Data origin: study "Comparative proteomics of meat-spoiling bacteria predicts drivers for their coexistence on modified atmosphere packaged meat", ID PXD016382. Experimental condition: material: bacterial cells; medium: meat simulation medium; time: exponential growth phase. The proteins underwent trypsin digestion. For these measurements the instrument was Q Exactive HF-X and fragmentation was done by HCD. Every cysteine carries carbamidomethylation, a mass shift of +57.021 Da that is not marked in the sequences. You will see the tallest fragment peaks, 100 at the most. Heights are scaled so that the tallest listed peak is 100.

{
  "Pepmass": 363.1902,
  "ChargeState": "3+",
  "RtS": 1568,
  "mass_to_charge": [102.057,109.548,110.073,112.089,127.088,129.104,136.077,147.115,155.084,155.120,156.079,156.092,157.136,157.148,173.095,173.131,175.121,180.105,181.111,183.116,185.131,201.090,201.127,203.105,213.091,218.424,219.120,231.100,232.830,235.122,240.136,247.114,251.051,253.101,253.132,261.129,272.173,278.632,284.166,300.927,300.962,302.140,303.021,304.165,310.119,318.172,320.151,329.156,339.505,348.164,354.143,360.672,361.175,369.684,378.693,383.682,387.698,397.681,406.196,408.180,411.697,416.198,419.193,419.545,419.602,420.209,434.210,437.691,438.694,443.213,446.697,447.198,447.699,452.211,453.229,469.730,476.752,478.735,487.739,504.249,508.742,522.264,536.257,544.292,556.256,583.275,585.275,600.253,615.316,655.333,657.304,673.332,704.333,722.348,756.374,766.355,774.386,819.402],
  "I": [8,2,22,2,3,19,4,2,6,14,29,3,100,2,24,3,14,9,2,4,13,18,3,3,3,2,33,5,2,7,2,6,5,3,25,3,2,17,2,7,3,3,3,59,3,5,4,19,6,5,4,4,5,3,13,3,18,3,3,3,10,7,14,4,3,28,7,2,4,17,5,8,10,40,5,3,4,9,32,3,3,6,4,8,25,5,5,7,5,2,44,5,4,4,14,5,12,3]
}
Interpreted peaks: 156.079 y1 +H | 253.132 y2 +P | 416.198 y3 +Y | 544.292 y4 +K | 673.332 y5 +E | 774.386 y6 +T | 387.698 y6++ | 487.739 y8++ +AE | 185.131 b2 +IA | 235.122 y2-H2O | 756.374 y6-H2O | 378.693 y6-H2O++ | 443.213 y7-H2O++ | 478.735 y8-H2O++ | 655.333 b6-NH3 | 157.136 a2 | 302.140 int. AET | 522.264 int. TEKY | 102.057 Imm-E | 110.073 Imm-H | 136.077 Imm-Y
Putative IDs: {"IAETEKYPH": "near certain"}
Modifications: none
Chemical formula: C49H74N12O16
Monoisotopic mass: 1086.5346 Da
Precursor error: +13.0 ppm
Explained intensity: 36%
Backbone bonds with an ion: 8 of 8
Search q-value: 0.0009
Specificity: one end was not made by the enzyme